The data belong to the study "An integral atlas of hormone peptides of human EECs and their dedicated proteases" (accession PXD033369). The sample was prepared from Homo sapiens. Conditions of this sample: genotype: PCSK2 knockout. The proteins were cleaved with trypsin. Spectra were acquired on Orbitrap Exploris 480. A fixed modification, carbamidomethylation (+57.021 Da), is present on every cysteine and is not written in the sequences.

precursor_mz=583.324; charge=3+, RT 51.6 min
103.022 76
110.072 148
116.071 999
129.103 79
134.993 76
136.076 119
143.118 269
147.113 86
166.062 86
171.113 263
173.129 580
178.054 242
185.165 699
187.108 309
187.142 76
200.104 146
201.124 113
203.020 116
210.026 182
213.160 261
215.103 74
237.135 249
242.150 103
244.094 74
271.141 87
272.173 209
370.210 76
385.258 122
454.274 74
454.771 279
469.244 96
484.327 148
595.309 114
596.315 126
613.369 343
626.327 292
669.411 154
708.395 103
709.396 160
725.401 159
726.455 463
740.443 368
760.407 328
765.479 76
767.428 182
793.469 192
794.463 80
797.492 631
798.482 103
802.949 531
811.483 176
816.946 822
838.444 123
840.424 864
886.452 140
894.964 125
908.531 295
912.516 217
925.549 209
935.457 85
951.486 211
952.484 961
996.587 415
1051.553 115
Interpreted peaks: y1 116.071, y6 669.411, y7 740.443, y8 811.483, y9 908.531, y9++ 454.771, y15++ 767.428, b2 215.103, b6 626.327, b7 725.401, b8 840.424, b9++ 469.244, b15++ 760.407, b16++ 816.946, y8-NH3 794.463, a2 187.108
Possible peptides:
1) DVSRPAVDPAANRLGLP 0.99
Elemental formula: C75H126N24O24
Calculated mass: 1746.9377 Da
Backbone bonds with an ion: 9 of 16
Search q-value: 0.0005
From protein: Neuropeptide W (NPW, Q8N729)
Location: 142-158
Taxon: Homo sapiens
Termini: one end was not made by the enzyme